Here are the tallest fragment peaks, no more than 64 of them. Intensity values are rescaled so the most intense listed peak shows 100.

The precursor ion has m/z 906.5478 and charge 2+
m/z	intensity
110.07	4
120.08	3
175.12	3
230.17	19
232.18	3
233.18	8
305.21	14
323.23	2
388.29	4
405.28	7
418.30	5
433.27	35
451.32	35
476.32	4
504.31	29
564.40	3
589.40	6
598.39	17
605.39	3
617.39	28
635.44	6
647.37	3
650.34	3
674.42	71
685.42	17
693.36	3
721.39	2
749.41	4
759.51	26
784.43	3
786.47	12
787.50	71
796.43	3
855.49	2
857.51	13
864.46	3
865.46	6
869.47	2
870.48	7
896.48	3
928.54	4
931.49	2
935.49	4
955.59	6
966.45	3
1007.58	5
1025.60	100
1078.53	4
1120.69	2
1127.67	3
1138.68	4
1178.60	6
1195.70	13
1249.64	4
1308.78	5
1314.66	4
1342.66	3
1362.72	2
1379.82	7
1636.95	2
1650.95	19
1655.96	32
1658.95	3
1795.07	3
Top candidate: [+304.2071]-QALGIPAATSFK[+304.2071], probability 99%
Theoretical neutral mass: 1811.0802 Da; Precursor mass error: +0.5 ppm; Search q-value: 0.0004; Order taken from the database: none
Peak annotations: 120.08 [immonium F], 305.21 [tag ion], 405.28 [a(1)+], 433.27 [b(1)+], 451.32 [y(1)+], 476.32 [a(2)+], 504.31 [b(2)+], 589.40 [a(3)+], 598.39 [y(2)+], 617.39 [b(3)+], 674.42 [b(4)+], 685.42 [y(3)+], 759.51 [a(5)+], 786.47 [y(4)+], 787.50 [b(5)+], 857.51 [y(5)+], 928.54 [y(6)+], 955.59 [b(7)+], 1007.58 [y(7)-H2O+], 1025.60 [y(7)+], 1127.67 [b(9)+], 1138.68 [y(8)+], 1195.70 [y(9)+], 1308.78 [y(10)+], 1379.82 [y(11)+]

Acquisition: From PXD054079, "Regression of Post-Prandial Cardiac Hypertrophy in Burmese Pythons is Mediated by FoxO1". Source organism: Python bivittatus. Experimental condition: material: heart ventricle tissue; mixed: pooled feeding timepoints (TMT multiplex). Enzyme used for proteolysis: trypsin. MS used: Q Exactive HF-X. The peak lists were processed by MaxQuant, which moves fragments of known charge to their 1+ m/z.